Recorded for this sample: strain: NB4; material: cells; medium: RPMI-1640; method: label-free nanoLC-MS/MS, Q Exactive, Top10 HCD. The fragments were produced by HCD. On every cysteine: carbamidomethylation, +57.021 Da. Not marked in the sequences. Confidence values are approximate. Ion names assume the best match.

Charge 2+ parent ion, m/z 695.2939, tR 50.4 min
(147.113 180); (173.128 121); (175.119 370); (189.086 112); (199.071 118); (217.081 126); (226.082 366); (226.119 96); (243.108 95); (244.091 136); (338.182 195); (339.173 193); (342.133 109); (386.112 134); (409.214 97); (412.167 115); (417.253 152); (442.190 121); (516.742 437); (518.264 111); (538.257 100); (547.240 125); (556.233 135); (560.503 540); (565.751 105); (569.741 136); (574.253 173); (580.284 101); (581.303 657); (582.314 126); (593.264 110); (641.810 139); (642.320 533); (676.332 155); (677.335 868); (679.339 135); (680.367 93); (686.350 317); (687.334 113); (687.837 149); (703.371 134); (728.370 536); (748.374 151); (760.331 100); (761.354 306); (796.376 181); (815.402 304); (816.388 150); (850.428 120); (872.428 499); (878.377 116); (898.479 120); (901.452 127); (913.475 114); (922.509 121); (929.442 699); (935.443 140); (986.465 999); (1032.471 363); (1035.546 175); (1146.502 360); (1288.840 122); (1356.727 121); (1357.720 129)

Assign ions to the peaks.
  175.119 y1
  338.182 y2
  581.303 y5
  728.370 y6
  815.402 y7
  872.428 y8
  929.442 y9
  986.465 y10
  1146.502 y11
  244.091 b2
  226.082 b2-H2O
  386.112 b3-H2O

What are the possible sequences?
* ENCGGGSFGSVYR [almost certain]